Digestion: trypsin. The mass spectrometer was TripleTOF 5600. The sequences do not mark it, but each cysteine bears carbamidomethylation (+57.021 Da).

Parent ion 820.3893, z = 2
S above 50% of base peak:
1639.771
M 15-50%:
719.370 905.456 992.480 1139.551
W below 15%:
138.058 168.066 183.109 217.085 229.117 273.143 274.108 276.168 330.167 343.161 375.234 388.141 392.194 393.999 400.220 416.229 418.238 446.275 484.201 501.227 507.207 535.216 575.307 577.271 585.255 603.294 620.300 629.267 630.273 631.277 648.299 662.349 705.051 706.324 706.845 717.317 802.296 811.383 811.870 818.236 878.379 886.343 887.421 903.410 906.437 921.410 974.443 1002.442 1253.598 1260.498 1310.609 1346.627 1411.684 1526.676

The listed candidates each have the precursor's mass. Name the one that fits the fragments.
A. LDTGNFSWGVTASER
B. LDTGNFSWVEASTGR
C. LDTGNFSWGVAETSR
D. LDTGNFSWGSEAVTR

Choice D (LDTGNFSWGSEAVTR). Ion matches (b and y): 15 for A, 15 for B, 15 for C and 19 for D.

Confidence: 0.99
Explained peaks:
mz,ion
1639.77,precursor
992.48,y9
719.37,y7
905.46,y8
1139.55,y10
1310.61,y12
811.38,precursor-H2O 2+
501.23,b5
276.17,y2
575.31,y5
648.30,b6
921.41,b8
1253.60,y11
811.87,precursor-NH3 2+
484.20,b5-NH3
706.32,y13 2+
631.28,b6-NH3
662.35,y6
446.28,y4
717.32,b7-H2O
375.23,y3
1411.68,y13
887.42,y8-H2O
1346.63,b13-H2O
330.17,b3
903.41,b8-H2O
229.12,b2
1526.68,y14